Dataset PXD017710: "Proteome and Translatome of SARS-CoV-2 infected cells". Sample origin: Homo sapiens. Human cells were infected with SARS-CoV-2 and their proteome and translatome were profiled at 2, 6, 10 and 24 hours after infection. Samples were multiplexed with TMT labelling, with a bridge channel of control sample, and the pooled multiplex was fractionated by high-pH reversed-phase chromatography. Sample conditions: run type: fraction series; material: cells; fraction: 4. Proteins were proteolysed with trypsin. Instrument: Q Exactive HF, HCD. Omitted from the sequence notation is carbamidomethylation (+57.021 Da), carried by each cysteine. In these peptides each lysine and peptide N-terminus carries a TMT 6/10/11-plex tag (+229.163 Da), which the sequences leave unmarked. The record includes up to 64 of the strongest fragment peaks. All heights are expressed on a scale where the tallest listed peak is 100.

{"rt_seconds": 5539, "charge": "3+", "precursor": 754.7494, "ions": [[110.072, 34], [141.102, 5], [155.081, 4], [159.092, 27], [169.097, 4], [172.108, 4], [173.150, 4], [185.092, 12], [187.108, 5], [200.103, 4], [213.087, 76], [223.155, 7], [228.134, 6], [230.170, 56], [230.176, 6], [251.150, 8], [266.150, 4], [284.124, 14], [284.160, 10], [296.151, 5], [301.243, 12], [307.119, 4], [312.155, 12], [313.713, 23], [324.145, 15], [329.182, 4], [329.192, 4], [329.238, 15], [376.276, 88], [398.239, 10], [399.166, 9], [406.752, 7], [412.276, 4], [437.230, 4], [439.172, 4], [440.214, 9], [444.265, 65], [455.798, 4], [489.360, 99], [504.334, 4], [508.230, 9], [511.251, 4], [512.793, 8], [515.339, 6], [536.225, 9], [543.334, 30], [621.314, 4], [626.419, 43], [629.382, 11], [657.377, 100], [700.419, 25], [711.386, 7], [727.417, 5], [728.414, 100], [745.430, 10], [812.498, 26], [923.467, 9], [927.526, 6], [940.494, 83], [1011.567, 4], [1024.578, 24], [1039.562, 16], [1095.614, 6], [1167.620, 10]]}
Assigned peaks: b5 728.414; b4 657.377; y2 489.360; y1 376.276; b7 940.494; int(PD) 213.087; b2 444.265; intact tag 230.170; y3 626.419; imm H 110.072; b3 543.334; imm W 159.092; y4 812.498; a5 700.419; y6 1024.578; y3++ 313.713; b8 1039.562; b1 329.238; int(WH) 324.145; int(APD) 284.124; int(PD-CO) 185.092; int(PDV) 312.155; a1 301.243; a4 629.382; b9 1167.620; y4-NH3++ 398.239; int(PDVQ) 440.214; int(PDWH) 536.225; int(PDW) 399.166; b7-NH3 923.467; int(HL) 251.150; y6++ 512.793; int(HL-CO) 223.155; y4++ 406.752; b5-NH3 711.386; y7 1095.614; int(VQ) 228.134; a3 515.339; y5 927.526; int(WH-CO) 296.151; int(AP-CO) 141.102; int(WHL) 437.230; int(DWH) 439.172; a8 1011.567; int(PDVQA) 511.251; int(AP) 169.097; int(QA-CO) 172.108; int(QA) 200.103
ID: VDVNAPDVQAPDWHLK
Confidence: 99%
Modified residues: only the fixed ones | Error: +2.4 ppm | Species: Homo sapiens